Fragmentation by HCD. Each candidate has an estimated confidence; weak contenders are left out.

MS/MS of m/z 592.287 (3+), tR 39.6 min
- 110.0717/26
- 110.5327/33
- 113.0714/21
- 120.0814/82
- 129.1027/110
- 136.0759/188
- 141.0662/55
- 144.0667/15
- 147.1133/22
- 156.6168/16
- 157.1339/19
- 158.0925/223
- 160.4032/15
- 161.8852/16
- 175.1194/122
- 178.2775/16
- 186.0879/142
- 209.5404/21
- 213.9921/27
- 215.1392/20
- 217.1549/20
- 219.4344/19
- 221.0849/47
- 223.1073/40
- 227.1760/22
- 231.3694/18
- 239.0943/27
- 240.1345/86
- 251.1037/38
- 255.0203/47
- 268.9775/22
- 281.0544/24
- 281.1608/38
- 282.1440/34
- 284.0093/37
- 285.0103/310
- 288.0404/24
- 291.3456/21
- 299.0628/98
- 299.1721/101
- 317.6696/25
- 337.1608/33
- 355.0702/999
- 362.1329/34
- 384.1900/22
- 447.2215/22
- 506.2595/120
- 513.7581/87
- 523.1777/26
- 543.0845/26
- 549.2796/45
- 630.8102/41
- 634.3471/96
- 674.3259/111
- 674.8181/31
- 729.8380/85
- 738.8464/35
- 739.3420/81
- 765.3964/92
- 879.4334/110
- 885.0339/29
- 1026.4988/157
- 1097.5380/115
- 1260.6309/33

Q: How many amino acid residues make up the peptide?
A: A total of 16 residues.

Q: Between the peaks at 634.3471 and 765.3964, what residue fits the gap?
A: The distance between the peaks is 131.0493, which fits the residue mass of methionine (M), 131.0405.

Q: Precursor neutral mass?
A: The neutral mass is 1773.839 Da, from (m/z − 1.00728) × 3.

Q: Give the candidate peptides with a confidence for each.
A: NALESYAFNMKSVVSD
ID confidence: highly likely

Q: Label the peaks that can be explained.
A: Imm-F (120.0814) | Imm-Y (136.0759) | a2 (158.0925) | b2 (186.0879) | b3-H2O (281.1608) | b3-NH3 (282.1440) | b3 (299.1721) | y6++ (317.6696) | y5 (506.2595) | y9++ (513.7581) | y10++ (549.2796) | y11++ (630.8102) | y6 (634.3471) | y12++ (674.3259) | y13-H2O++ (729.8380) | y13++ (738.8464) | y7 (765.3964) | y8 (879.4334) | y9 (1026.4988) | y10 (1097.5380) | y11 (1260.6309)